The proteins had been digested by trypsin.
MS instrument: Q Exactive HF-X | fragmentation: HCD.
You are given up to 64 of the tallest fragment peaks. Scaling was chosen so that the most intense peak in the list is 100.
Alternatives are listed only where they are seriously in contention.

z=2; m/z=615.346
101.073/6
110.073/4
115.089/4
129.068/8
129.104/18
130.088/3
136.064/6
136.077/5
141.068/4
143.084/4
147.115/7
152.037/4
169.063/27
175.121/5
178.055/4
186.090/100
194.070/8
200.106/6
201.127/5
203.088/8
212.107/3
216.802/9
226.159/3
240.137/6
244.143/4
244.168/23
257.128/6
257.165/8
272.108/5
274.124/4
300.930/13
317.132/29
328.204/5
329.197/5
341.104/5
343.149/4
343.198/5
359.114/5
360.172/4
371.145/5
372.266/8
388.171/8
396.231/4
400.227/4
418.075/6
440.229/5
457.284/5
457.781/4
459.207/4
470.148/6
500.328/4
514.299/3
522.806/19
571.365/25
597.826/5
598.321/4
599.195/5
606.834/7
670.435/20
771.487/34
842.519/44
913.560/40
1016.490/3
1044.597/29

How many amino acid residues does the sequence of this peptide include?
The peptide is 12 residues long.

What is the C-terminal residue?
Lysine (K)

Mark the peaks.
147.12: y1 +K; 244.17: y2 +P; 372.27: y3 +K; 500.33: y4 +Q; 571.37: y5 +A; 670.44: y6 +V; 771.49: y7 +T; 842.52: y8 +A; 913.56: y9 +A; 457.28: y9++; 1044.60: y10 +M; 522.81: y10++; 186.09: b2 +GQ; 317.13: b3 +M; 388.17: b4 +A; 459.21: b5 +A; 129.10: y1-H2O; 130.09: y1-NH3; 226.16: y2-H2O; 514.30: y10-NH3++; 169.06: b2-NH3; 371.15: b4-NH3; 606.83: prec-NH3++; 115.09: int AA-CO; 143.08: int AA; 200.11: int AQ; 201.13: int TV; 203.09: int MA; 257.17: int QK; 274.12: int MAA; 328.20: int AQK; 400.23: int TVAQ; 101.07: immonium Q

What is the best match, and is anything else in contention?
GQMAATVAQKPK 0.99

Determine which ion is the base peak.
The peak at m/z 186.090 is assigned to b2, which represents the first 2 residues (GQ), charge 1+.

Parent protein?
D-ribose ABC transporter substrate-binding protein (KII88_04190, A0AB35FZ68, Leuconostoc gelidum), residues 271 to 282 (shared; other genes: 1).

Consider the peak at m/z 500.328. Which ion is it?
Peak m/z 500.328 -> y4: the last 4 residues (QKPK), charge 1+.